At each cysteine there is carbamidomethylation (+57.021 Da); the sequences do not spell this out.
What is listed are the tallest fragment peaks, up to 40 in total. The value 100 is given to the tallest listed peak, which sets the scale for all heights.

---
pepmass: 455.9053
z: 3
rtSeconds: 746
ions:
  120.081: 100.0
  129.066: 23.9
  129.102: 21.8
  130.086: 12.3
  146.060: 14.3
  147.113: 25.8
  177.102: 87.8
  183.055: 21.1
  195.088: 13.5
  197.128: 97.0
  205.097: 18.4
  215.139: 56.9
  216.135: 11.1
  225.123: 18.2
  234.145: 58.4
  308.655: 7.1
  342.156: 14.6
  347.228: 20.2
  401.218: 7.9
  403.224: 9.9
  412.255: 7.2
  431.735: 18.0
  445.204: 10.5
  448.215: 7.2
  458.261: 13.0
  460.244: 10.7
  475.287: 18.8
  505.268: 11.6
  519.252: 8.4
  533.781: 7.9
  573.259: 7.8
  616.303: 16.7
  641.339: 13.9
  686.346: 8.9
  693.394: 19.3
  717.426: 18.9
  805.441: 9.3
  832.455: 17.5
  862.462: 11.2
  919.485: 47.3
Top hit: EIGFSDK[GG]QISK
Confidence in the match: 0.99
Lower-ranked matches: none found
Modified residues: a diglycine remnant of ubiquitin on K7
Molecular formula: C59H96N16O21
Backbone bonds with an ion: 8 of 10
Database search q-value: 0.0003
From protein: Carbamoyl-phosphate synthase [ammonia], mitochondrial (Cps1, Q8C196)
Location: 909-919
Measured neutral mass: 1364.694 Da
Order not fixed by the main ion series: E1-G3
What each peak is: 120.081 [Imm-F], 129.102 [y1-H2O], 130.086 [y1-NH3], 147.113 [y1], 177.102 [int. GF-CO], 205.097 [int. GF], 215.139 [a2], 216.135 [y2-H2O], 225.123 [b2-H2O], 234.145 [y2], 347.228 [y3], 445.204 [int. SDK[GG]], 458.261 [y4-NH3], 460.244 [y7++], 475.287 [y4], 533.781 [y8++], 573.259 [int. SDK[GG]Q], 717.426 [y5], 832.455 [y6], 919.485 [y7]

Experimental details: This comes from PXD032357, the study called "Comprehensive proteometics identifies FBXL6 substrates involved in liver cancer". Sample species: Mus musculus. Recorded for this sample: material: liver tissue; health: tumour-adjacent tissue. Protease: trypsin. Fragmentation: HCD; instrument: Orbitrap Fusion.